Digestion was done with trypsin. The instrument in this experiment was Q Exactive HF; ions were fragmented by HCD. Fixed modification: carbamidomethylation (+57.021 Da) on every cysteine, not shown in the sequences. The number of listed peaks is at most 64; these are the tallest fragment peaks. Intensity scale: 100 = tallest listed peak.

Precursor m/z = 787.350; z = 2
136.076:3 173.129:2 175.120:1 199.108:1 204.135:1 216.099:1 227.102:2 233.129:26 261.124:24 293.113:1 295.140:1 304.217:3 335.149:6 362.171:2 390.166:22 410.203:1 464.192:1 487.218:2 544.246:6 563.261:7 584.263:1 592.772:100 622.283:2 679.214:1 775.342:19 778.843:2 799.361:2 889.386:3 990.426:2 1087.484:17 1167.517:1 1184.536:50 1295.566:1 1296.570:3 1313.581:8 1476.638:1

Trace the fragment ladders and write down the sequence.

Precursor m/z = 787.350, charge = 2+, neutral mass = 1572.685 Da.

From the C-terminus, the y series, with water plus one proton (19.018) as its origin:
y1 175.120: +156.102 = R
y2 335.149: +160.029 = C(+57.02)
y3 464.192: +129.043 = E
y4 563.261: +99.069 = V
y6 775.342: +212.081 = a mass that would fit D + P
y7 889.386: +114.044 = N
y8 990.426: +101.040 = T
y9 1087.484: +97.058 = P
y10 1184.536: +97.052 = P
y11 1313.581: +129.045 = E
y12 1476.638: +163.057 = Y
What remains between the final y ion and the whole peptide (MH+)? 97.05 = P

b series, read from the N-terminus, starting from a proton (1.007):
b2 261.124: +260.117 = a mass that would fit L/I + M(+15.99), or P + Y
b3 390.166: +129.042 = E
b4 487.218: +97.052 = P
b ion 799.361: +312.143 = an unread stretch

Reading, N- to C-terminus: PYEPPTN<212.081>VECR (unresolved stretches are given as masses).

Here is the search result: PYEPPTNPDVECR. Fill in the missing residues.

- PD: calculated 212.080, observed 212.081
The whole peptide comes to 1572.688 Da, against 1572.685 measured.

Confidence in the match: 99%
Fragment matches:
175.120 → y1 +R
335.149 → y2 +C
464.192 → y3 +E
563.261 → y4 +V
775.342 → y6 +PD
889.386 → y7 +N
990.426 → y8 +T
1087.484 → y9 +P
544.246 → y9(2+)
1184.536 → y10 +P
592.772 → y10(2+)
1313.581 → y11 +E
1476.638 → y12 +Y
261.124 → b2 +PY
390.166 → b3 +E
487.218 → b4 +P
799.361 → b7 +PTN
1167.517 → y10-17
1295.566 → y11-18
233.129 → a2
362.171 → a3
778.843 → precursor-17(2+)
199.108 → PT internal
216.099 → TN internal
227.102 → EP internal
293.113 → YE internal
410.203 → PPTN internal
622.283 → PPTNPD internal
136.076 → imm Y